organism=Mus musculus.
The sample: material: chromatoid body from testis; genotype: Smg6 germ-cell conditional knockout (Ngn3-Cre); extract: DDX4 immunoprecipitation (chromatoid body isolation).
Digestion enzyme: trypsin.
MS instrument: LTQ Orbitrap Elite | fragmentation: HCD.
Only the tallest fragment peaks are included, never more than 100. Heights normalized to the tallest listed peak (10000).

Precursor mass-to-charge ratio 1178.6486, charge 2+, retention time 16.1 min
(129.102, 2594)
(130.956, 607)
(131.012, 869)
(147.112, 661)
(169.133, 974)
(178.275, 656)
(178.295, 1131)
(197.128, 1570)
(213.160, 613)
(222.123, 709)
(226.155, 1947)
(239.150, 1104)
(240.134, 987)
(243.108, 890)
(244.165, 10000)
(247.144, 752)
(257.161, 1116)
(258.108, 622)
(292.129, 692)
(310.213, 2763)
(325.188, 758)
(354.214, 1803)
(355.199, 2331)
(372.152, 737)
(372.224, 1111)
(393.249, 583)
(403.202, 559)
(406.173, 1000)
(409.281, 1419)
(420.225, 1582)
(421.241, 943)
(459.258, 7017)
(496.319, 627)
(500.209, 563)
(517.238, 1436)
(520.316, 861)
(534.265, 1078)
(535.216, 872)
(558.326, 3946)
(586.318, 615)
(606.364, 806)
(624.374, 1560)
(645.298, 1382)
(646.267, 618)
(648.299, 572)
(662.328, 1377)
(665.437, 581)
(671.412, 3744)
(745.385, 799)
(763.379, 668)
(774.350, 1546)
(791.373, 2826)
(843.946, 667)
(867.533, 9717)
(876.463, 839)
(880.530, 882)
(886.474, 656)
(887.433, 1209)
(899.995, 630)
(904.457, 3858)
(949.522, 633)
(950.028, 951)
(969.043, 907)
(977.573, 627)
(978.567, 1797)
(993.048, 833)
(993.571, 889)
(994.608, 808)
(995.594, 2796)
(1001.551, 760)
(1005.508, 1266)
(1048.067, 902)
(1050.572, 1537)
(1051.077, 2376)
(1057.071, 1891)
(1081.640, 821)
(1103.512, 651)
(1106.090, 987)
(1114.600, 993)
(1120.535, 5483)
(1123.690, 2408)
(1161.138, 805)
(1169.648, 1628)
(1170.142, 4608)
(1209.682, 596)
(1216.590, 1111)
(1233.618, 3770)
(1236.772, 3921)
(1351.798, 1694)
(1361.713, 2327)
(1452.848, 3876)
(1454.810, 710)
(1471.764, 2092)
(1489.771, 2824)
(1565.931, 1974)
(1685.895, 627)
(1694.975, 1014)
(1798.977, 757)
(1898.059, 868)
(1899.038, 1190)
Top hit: KQYNQEITDLKQPVLVSQPK (confident, 99%)
Modifications: none | Elemental formula: C105H174N28O33 | Monoisotopic mass: 2355.2798 Da | Bond coverage: 18 of 19 | From protein: Piwi-like protein 1 (Piwil1, Q9JMB7) | Residues whose order the peaks leave open: P13-V14
Ion assignments:
  244.165 y2
  867.533 y8
  459.258 y4
  1120.535 b9
  1170.142 precursor-NH3++
  558.326 y5
  1236.772 y11
  1452.848 y13
  904.457 b7
  1233.618 b10
  671.412 y6
  791.373 b6
  1489.771 b12
  995.594 y9
  310.213 int. PVL
  129.102 y1-H2O
  1123.690 y10
  1051.077 y18++ isotope
  355.199 y3-NH3
  1361.713 b11
  1471.764 b12-H2O
  1565.931 y14
  226.155 y2-H2O
  1057.071 b18++
  354.214 y3-H2O
  978.567 y9-NH3
  1351.798 y12
  1169.648 precursor-H2O++
  420.225 b3
  197.128 int. PV
  624.374 int. PVLVSQ
  774.350 b6-NH3
  1050.572 y18++
  517.238 b4-NH3
  409.281 int. PVLV
  645.298 b5-NH3
  662.328 b5
  1005.508 b8
  887.433 b7-NH3
  257.161 b2
  372.224 y3
  1216.590 b10-NH3
  239.150 b2-H2O
  534.265 b4
  1694.975 y15
  406.173 int. QYN
  1114.600 y19++
  240.134 b2-NH3
  1106.090 y19-NH3++
  169.133 int. PV-CO
  950.028 b16++ isotope
  969.043 y17++
  1048.067 b18-H2O++
  243.108 int. NQ
  535.216 int. YNQE
  1898.059 b16
  876.463 a7
  993.048 b17++
  745.385 b12++
  325.188 int. QPV
  1798.977 b15
  372.152 int. NQE
  292.129 int. QY
  763.379 a6
  147.112 y1
  1103.512 b9-NH3
  949.522 b16++
  899.995 b15++
  1685.895 b14
  496.319 int. PVLVS
  977.573 y9-H2O
  258.108 int. QE
  213.160 int. VL
  403.202 b3-NH3